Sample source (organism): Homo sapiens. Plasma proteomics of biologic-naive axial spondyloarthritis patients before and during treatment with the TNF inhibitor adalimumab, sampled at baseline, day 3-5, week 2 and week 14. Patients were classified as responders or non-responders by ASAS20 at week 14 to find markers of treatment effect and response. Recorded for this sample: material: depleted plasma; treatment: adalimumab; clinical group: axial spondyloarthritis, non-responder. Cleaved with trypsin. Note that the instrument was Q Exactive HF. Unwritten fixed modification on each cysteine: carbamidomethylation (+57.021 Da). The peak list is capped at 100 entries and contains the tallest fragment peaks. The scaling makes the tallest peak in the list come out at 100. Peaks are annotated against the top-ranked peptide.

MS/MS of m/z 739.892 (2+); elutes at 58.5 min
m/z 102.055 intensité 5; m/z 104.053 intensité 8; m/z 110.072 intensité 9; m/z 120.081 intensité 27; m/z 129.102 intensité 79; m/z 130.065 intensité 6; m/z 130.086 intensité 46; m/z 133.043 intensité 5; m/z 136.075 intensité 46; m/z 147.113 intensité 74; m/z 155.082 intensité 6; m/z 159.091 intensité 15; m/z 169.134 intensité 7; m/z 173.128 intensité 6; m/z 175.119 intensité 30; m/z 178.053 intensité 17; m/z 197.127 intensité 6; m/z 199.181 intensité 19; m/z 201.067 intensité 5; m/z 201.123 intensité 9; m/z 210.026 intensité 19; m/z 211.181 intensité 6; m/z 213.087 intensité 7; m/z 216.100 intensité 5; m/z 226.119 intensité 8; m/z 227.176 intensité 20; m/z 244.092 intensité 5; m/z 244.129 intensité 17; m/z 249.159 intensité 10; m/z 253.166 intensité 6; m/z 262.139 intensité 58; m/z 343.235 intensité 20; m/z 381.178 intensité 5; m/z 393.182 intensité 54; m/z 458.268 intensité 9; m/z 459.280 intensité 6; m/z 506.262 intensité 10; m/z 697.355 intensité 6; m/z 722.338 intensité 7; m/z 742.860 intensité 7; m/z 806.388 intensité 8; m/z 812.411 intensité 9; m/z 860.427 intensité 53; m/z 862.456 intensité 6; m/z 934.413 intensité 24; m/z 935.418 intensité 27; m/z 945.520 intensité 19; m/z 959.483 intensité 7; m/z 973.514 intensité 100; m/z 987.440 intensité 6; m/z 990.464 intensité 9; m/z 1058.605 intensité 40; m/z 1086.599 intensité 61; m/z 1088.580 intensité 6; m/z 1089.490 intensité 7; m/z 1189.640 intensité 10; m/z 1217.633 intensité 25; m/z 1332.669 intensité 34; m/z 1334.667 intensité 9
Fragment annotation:
104.053 → immonium M
129.102 → y1-H2O
130.086 → y1-NH3
136.075 → immonium Y
147.113 → y1
199.181 → internal-LI-CO
227.176 → internal-LI
244.129 → y2-H2O
253.166 → b2-NH3
262.139 → y2
393.182 → y3
506.262 → y4
697.355 → b5
860.427 → b6
945.520 → a7
973.514 → b7
1058.605 → a8
1086.599 → b8
1189.640 → a9
1217.633 → b9
1332.669 → b10
Top candidate: IRYYTYLIMN[Deamidated]K
Confidence in the match: 99%
Molecular formula: C70H107N15O18S | Monoisotopic mass: 1477.7639 Da | Bond coverage: 6 of 10 | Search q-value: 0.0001 | Species: Homo sapiens | Order not fixed by the main ion series: I1-T5